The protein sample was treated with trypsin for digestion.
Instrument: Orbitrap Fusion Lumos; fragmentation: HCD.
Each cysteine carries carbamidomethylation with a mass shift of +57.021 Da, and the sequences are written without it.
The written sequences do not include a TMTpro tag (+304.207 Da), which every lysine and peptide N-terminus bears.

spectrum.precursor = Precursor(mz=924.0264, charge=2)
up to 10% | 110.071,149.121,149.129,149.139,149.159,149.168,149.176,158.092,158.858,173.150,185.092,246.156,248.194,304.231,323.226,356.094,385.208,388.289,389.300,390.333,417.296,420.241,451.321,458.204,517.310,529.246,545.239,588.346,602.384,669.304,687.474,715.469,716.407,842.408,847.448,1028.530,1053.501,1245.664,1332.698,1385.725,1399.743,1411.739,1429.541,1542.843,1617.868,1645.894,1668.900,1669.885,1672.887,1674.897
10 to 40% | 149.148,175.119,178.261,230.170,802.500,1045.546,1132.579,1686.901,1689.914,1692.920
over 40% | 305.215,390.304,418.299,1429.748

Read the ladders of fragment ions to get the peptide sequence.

At charge 2+, a precursor m/z of 924.0264 gives a neutral mass of 1846.038 Da.

y series (read from the C-terminus; start 19.018, water plus a proton):
y1 175.119: +156.101 = R
y2 246.156: +71.037 = A
y 517.310: +271.154 = an unassigned stretch
y 588.346: +71.036 = A
y 716.407: +128.061 = Q
y 847.448: +131.041 = M
y 1045.546: +198.098 = maybe P + T; order not shown
y 1132.579: +87.033 = S
y 1245.664: +113.085 = L/I
y 1332.698: +87.034 = S
y 1429.748: +97.050 = P
Step from the final y ion to the whole peptide (MH+): 417.30 = L/I with the terminal +304.21

With a proton (1.007) as the starting point, the b ladder from the N-terminus reads:
b1 418.299: +417.292 = L/I with the terminal +304.21
b3 602.384: +184.085 = maybe P + S; order not shown
b4 715.469: +113.085 = L/I
b5 802.500: +87.031 = S

So far the sequence reads LPSLS<gap 198.098>MQA<gap 271.154>AR, with masses in place of the unread parts. L is written for L/I.

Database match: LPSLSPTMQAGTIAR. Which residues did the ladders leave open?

198.098 Da is PT, whose residues add up to 198.100.
271.154 Da is GTI, whose residues add up to 271.153.
The whole peptide comes to 1846.031 Da, against 1846.038 measured.

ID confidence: near certain
Identified fragments:
m/z 158.092: y1-NH3
m/z 175.119: y1
m/z 185.092: PS internal
m/z 246.156: y2
m/z 305.215: cleaved tag
m/z 385.208: PSLS internal
m/z 390.304: a1
m/z 418.299: b1
m/z 458.204: PTMQ internal
m/z 517.310: y5
m/z 529.246: PTMQA internal
m/z 588.346: y6
m/z 602.384: b3
m/z 687.474: a4
m/z 715.469: b4
m/z 716.407: y7
m/z 802.500: b5
m/z 847.448: y8
m/z 1045.546: y10
m/z 1132.579: y11
m/z 1245.664: y12
m/z 1332.698: y13
m/z 1411.739: y14-H2O
m/z 1429.748: y14